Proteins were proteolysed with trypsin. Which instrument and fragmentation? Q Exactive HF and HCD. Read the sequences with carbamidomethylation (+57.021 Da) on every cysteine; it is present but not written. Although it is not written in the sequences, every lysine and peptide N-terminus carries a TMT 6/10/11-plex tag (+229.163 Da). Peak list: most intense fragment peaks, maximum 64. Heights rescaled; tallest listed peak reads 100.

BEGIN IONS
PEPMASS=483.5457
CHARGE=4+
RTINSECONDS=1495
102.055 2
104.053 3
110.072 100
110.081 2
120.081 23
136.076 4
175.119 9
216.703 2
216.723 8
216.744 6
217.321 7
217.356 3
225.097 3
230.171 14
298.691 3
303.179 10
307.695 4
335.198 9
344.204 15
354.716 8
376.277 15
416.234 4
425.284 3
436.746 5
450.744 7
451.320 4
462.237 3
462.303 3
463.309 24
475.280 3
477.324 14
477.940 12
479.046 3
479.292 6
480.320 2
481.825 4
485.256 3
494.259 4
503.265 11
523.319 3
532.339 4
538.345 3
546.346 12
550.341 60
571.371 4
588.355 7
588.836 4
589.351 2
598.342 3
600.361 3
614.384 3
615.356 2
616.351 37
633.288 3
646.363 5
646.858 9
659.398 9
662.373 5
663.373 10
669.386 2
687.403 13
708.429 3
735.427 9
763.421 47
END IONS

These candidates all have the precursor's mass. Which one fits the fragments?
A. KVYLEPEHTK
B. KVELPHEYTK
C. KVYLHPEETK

Option A, KVYLEPEHTK.

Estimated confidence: very strong
Marked peaks:
y1 376.28
y2 477.32
y3 614.38
y3++ 307.70
b3++ 425.28
b4++ 481.83
b5++ 546.35
b7++ 659.40
y3-H2O++ 298.69
p-H2O++++ 479.05
p-NH3++++ 479.29
immonium E 102.06
immonium H 110.07
immonium Y 136.08
tag ion 230.17